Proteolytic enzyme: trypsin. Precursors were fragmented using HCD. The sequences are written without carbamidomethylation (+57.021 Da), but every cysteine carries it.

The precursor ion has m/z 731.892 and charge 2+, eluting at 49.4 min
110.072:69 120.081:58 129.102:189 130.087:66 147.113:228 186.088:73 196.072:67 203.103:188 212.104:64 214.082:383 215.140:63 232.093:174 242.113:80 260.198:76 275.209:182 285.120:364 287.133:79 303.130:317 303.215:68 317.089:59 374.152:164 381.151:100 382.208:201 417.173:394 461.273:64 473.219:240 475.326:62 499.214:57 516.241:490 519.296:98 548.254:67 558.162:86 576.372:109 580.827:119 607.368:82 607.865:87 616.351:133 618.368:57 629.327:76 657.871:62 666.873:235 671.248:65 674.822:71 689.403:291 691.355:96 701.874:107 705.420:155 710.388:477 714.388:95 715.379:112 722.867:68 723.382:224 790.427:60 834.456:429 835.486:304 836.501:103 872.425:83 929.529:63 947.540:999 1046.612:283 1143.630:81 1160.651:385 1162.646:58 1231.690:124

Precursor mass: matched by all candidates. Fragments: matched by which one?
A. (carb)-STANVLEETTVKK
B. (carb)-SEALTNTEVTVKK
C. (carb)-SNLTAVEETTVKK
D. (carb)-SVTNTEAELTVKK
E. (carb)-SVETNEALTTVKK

Answer A: (carb)-STANVLEETTVKK. Matched b and y fragment ions: 18 for A, 4 for B, 8 for C, 4 for D and 5 for E.

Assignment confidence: confident
Fragment matches: 129.102 [y1-H2O]; 130.087 [y1-NH3]; 147.113 [y1]; 186.088 [int AN]; 203.103 [int TT]; 214.082 [b2-H2O]; 232.093 [b2]; 275.209 [y2]; 285.120 [b3-H2O]; 287.133 [int TAN]; 303.130 [b3]; 417.173 [b4]; 475.326 [y4]; 499.214 [b5-NH3]; 516.241 [b5]; 576.372 [y5]; 580.827 [y10++]; 616.351 [y11++]; 629.327 [b6]; 657.871 [y12-H2O++]; 666.873 [y12++]; 705.420 [y6]; 723.382 [precursor-NH3++]; 834.456 [y7]; 929.529 [y8-H2O]; 947.540 [y8]; 1046.612 [y9]; 1143.630 [y10-NH3]; 1160.651 [y10]; 1231.690 [y11]